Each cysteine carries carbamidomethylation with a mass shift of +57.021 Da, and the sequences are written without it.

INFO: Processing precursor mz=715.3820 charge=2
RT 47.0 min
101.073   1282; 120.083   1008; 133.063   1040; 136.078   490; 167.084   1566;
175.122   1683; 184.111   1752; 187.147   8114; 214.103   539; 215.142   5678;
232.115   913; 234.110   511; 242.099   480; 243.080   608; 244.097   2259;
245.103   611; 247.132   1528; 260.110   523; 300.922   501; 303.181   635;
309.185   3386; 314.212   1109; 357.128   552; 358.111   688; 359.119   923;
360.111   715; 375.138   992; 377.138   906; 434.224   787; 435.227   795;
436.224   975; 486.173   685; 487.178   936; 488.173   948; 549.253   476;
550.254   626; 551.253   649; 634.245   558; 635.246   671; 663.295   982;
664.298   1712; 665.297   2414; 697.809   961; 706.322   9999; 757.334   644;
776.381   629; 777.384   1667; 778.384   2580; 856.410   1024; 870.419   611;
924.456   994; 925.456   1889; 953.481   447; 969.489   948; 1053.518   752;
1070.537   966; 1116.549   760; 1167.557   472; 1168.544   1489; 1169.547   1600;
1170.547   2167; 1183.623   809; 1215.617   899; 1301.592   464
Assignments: a_2 187.147, b_2 215.142, y_2 247.132, b_3 314.212, b_9 1070.537, y_10 1215.617, b_10 1183.623, y_9 1116.549, b_9-NH3 1053.518, immonium Y 136.078, y_8 953.481
Candidates:
- TIVYNVNHEILD [likely, 70%]

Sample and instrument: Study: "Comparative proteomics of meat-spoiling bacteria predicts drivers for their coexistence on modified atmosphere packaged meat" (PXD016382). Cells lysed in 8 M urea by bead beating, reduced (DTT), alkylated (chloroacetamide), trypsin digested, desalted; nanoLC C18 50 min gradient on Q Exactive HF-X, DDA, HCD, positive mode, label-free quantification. Experimental condition: material: bacterial cells; medium: meat simulation medium; time: exponential growth phase. Protease: trypsin. MS/MS on Q Exactive HF-X, fragmentation by HCD.